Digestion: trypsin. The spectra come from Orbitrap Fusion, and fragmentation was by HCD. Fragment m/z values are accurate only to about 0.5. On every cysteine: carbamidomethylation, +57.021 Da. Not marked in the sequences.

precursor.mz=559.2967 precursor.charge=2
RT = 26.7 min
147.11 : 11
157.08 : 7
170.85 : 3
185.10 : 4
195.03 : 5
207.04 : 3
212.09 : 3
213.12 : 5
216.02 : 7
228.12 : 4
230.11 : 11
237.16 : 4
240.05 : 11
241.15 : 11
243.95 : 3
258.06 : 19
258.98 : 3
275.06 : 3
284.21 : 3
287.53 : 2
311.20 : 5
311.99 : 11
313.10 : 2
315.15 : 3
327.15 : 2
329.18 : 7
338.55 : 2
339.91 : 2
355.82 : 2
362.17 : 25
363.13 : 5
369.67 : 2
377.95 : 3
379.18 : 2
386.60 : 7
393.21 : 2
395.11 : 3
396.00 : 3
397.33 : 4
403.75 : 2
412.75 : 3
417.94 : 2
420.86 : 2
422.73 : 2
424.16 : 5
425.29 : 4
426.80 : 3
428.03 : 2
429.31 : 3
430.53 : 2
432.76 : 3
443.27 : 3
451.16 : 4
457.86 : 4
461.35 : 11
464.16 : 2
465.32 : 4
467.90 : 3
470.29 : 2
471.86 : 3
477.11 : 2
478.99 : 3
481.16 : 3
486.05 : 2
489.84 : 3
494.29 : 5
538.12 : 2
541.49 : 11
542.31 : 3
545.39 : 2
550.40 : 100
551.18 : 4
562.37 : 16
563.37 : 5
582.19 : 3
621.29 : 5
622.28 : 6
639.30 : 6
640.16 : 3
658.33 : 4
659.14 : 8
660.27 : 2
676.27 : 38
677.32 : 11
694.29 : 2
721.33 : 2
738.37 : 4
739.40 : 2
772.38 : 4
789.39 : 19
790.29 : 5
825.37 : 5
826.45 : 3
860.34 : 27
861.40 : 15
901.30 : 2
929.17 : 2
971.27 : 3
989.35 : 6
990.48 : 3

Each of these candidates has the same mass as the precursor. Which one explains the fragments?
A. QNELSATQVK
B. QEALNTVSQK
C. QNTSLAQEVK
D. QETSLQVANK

Which one? B, QEALNTVSQK.

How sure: 99%
Marked peaks: y1 at 147.11, a2 at 230.11, b2-H2O at 240.05, b2 at 258.06, y2 at 275.06, b3-NH3 at 311.99, b3 at 329.18, y3 at 362.17, y3 M+1 at 363.13, b4-H2O at 424.16, y4 at 461.35, precursor-H2O²⁺ at 550.40, y5 at 562.37, y5 M+1 at 563.37, b6-H2O at 639.30, y6-H2O at 658.33, y6 at 676.27, y6 M+1 at 677.32, b7-H2O at 738.37, y7 at 789.39, y7 M+1 at 790.29, b8-H2O at 825.37, y8 at 860.34, y8 M+1 at 861.40